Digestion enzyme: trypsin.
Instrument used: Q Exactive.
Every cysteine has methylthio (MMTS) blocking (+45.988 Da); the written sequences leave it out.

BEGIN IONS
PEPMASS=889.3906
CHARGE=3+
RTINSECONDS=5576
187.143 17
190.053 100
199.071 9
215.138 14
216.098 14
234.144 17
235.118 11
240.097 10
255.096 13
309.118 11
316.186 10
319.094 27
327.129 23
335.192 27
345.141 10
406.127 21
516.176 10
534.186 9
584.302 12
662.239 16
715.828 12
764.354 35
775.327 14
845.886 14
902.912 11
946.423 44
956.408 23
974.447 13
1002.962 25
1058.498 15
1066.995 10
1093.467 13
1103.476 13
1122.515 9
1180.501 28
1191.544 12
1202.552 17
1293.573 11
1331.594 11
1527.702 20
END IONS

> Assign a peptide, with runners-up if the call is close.
(ac)-M(ox)ESQQLSNYPHISHGSACASVTSK (confident)

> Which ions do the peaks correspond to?
190.053: b1
216.098: internal SQ
234.144: y2
235.118: internal PH
255.096: b2-CH4SO
319.094: b2
327.129: internal ESQ-H2O
335.192: y3
345.141: internal ESQ
406.127: b3
516.176: b4-H2O
534.186: b4
662.239: b5
715.828: y14^2+
764.354: y15^2+
775.327: b6
845.886: y16^2+
902.912: y17^2+
946.423: y18^2+
956.408: y10
1002.962: y19^2+
1066.995: y20^2+
1093.467: y11
1122.515: y21-NH3^2+
1180.501: y12
1527.702: y15

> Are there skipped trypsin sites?
None.